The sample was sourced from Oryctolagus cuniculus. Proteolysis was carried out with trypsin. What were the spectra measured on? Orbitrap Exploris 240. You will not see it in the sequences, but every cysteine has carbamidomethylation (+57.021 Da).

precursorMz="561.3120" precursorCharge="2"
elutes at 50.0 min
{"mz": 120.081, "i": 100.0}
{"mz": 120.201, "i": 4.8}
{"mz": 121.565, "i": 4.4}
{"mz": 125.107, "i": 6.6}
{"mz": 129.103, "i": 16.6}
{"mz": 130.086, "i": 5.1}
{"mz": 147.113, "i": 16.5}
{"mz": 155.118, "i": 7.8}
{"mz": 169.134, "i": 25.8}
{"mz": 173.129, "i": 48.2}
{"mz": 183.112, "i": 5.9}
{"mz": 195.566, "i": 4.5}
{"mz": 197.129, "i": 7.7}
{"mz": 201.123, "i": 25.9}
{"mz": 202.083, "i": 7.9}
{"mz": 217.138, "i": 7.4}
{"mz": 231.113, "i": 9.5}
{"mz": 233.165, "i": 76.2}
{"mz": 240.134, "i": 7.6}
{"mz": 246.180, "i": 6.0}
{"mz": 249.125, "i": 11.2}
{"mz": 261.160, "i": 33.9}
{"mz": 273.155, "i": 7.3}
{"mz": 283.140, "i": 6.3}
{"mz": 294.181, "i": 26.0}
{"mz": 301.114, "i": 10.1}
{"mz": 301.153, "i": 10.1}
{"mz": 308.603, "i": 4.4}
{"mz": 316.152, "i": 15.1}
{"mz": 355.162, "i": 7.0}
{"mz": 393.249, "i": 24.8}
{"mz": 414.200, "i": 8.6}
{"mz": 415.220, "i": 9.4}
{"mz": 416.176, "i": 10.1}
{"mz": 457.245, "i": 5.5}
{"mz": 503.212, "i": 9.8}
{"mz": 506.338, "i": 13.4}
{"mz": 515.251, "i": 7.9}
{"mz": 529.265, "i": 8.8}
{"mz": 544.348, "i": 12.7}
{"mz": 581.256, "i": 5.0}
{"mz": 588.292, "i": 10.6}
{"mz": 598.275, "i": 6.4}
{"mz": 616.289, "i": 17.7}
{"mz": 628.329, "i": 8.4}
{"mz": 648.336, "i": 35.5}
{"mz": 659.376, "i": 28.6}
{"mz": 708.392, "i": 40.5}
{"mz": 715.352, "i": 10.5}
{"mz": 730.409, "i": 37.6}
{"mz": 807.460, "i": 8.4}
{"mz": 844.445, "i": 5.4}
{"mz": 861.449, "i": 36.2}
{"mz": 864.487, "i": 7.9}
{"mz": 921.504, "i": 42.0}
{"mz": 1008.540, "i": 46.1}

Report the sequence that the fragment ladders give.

The precursor, m/z 561.3120 with charge state 2+, has neutral mass 1120.609 Da.

The y series goes from the C-terminus, and its starting value is water plus a proton (19.018):
y1 147.113: +128.095 = K
y2 294.181: +147.068 = F
y3 393.249: +99.068 = V
y4 506.338: +113.089 = L/I
y6 708.392: +202.054 = maybe D + S; order not shown
y7 807.460: +99.068 = V
y8 864.487: +57.027 = G
y9 921.504: +57.017 = G
y10 1008.540: +87.036 = S
MH+ minus the last y ion: 113.08 = L/I

Start at 1.007 (a proton) and follow the b series from the N-terminus:
b2 201.123: +200.116 = maybe L/I + S, or T + V; order not shown
b? 616.289: +415.166 = a gap, not read here

These steps get as far as LSGGV[202.054 Da]LVFK, leaving the gaps open. L stands for leucine or isoleucine, which have the same mass.

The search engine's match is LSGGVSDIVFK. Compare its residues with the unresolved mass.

SD weighs 202.059, for the gap of 202.054.
Total: 1120.613 Da calculated, 1120.609 Da from the precursor.

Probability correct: 99%
What each peak is:
Imm-F: 120.081
a2: 173.129
y10: 1008.540
y9: 921.504
y6: 708.392
y2: 294.181
b2: 201.123
y3: 393.249
b7: 616.289
y1-H2O: 129.103
y1: 147.113
int. SDI: 316.152
y4: 506.338
int. SGGV: 301.153
int. VSDI: 415.220
y7: 807.460
int. SGG: 202.083
y8: 864.487
b3-H2O: 240.134
b2-H2O: 183.112
y1-NH3: 130.086